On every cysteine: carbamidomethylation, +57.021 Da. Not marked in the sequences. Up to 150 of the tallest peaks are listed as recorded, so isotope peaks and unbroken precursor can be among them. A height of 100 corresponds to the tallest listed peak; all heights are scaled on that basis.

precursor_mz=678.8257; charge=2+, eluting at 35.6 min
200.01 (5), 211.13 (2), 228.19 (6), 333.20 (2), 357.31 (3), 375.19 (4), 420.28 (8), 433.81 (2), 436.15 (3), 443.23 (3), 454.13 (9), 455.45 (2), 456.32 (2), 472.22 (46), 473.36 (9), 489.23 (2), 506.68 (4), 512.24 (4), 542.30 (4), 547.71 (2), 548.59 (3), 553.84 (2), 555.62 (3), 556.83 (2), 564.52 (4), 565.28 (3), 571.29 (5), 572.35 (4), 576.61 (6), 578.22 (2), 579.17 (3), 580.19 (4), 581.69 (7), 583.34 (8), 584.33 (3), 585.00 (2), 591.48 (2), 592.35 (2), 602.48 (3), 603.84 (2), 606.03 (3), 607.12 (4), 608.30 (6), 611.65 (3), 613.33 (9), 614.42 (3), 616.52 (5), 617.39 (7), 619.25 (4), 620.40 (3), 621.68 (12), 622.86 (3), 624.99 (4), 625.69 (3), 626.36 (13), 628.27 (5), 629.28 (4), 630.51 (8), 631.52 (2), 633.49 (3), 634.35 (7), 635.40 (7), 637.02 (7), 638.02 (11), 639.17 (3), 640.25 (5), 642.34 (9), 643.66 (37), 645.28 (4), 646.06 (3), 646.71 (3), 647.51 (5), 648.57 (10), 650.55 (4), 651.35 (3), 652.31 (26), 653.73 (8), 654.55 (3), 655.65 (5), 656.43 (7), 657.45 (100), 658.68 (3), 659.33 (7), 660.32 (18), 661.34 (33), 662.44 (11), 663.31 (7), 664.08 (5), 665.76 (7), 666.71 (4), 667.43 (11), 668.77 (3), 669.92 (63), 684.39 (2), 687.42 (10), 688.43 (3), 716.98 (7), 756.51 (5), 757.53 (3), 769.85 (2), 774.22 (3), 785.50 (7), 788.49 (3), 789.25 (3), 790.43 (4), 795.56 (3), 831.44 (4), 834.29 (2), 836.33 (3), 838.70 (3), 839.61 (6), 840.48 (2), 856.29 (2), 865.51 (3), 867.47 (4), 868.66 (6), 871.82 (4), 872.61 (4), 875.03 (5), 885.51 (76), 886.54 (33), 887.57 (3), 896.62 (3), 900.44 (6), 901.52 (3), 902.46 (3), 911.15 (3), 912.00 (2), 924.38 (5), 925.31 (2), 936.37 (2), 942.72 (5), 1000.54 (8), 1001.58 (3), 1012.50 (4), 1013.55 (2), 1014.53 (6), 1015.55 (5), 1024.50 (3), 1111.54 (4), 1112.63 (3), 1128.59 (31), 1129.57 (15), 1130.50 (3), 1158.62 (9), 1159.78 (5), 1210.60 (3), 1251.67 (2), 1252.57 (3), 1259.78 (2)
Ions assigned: 333.20 -> y2, 687.42 -> y5, 788.49 -> y6, 885.51 -> y7, 1000.54 -> y8, 1158.62 -> y10, 357.31 -> b4, 472.22 -> b5, 1024.50 -> b10, 1210.60 -> b11, 867.47 -> y7-H2O, 454.13 -> b5-H2O, 652.31 -> b7-H2O, 228.19 -> a3, 642.34 -> a7, 669.92 -> p-H2O 2+, 473.36 -> b5 isotope, 688.43 -> y5 isotope, 886.54 -> y7 isotope, 1001.58 -> y8 isotope, 1159.78 -> y10 isotope
Top hit: PTGTDPTPEQWK (0.98)
Modifications: none
Molecular formula: C60H89N15O21
Precursor mass error: +0.8 ppm
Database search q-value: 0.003
Protein match: Aspartate aminotransferase, cytoplasmic (Got1, P05201)
Species: Mus musculus
Neutral mass: 1355.637 Da
Specificity: one end was not made by the enzyme
Order taken from the database: P1-T2, G3-T4, P8-Q10

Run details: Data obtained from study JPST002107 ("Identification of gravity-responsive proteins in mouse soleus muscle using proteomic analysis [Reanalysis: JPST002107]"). organism=Mus musculus. The digesting enzyme was trypsin. Fragmentation was carried out by CID, with LTQ Orbitrap Elite as the instrument. Fragments were measured at unit resolution, so match them within 0.5 m/z.